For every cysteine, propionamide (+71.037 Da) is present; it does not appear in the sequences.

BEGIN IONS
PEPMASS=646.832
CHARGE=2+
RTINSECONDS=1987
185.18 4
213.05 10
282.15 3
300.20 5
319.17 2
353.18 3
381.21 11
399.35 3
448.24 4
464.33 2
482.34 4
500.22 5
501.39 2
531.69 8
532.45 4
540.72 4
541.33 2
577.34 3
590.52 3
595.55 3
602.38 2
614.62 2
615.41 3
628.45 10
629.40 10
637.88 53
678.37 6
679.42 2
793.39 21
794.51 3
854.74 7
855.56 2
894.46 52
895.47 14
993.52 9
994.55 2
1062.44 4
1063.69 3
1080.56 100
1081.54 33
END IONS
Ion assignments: y3 +ATK = 319.17; y4 +E = 448.24; y5 +E = 577.34; y6 +T = 678.37; y7 +D = 793.39; y8 +T = 894.46; y9 +V = 993.52; y10 +S = 1080.56; y10++ = 540.72; y11++ +V = 590.52; b2 +LV = 213.05; b3 +S = 300.20; b4 +V = 399.35; b5 +T = 500.22; b6 +D = 615.41; y10-H2O = 1062.44; y10-H2O++ = 531.69; b3-H2O = 282.15; b4-H2O = 381.21; b5-H2O = 482.34; a2 = 185.18; p-H2O++ = 637.88; b5 iso1 = 501.39; y6 iso1 = 679.42; y7 iso1 = 794.51; y8 iso1 = 895.47; y9 iso1 = 994.55; y10 iso1 = 1081.54
Sequence: LVSVTDTEEATK (almost certain, 99%)
Calculated mass: 1291.6507 Da; Source protein: Flagellar hook-associated protein 2 (fliD, Q18CX9); Location: 274-285; Taxon: Clostridioides difficile

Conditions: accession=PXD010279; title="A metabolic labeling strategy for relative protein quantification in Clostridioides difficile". Sample: Clostridioides difficile 630. The enzyme used for digestion was trypsin. Tandem mass spectra were obtained on LTQ Orbitrap Velos by means of CID fragmentation. The fragment scans are low resolution (about ±0.5 m/z).